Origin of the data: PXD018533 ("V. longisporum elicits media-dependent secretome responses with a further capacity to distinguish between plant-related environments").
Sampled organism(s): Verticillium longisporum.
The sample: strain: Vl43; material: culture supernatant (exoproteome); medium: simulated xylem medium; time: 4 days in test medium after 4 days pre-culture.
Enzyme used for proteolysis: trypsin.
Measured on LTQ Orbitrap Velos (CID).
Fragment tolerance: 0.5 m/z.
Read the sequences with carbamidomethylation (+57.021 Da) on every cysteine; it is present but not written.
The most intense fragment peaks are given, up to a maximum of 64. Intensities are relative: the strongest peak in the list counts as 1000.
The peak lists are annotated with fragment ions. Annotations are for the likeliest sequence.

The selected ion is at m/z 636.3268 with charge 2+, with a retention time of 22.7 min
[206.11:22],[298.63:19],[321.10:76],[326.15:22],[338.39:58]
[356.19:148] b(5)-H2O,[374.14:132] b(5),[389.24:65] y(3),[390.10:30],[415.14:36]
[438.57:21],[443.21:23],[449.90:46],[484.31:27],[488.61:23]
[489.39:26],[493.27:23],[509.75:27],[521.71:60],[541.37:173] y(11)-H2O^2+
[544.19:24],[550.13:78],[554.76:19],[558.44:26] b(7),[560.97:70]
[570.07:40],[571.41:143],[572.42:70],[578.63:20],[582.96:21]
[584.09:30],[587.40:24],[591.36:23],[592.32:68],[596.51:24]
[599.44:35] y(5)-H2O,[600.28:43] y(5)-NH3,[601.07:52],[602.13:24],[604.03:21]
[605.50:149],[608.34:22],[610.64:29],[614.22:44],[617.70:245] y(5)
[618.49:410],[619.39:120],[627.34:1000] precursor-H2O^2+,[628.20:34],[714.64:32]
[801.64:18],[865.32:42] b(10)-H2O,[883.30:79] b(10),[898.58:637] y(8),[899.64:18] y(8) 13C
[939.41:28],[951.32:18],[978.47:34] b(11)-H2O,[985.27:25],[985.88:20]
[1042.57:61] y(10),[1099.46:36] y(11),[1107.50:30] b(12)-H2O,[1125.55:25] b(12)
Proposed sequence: ATGGSPSPQ(+0.98)VLEK
Confidence in the match: high, 90%
PTMs: deamidation on Q9
Elemental formula: C54H90N14O21
Calculated mass: 1270.6405 Da
Mass error: -1.1 ppm
Backbone bonds with an ion: 7 of 12
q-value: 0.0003
Order not fixed by the main ion series: A1-T2, G4-S5, P6-S7, Q9-V10, L11-E12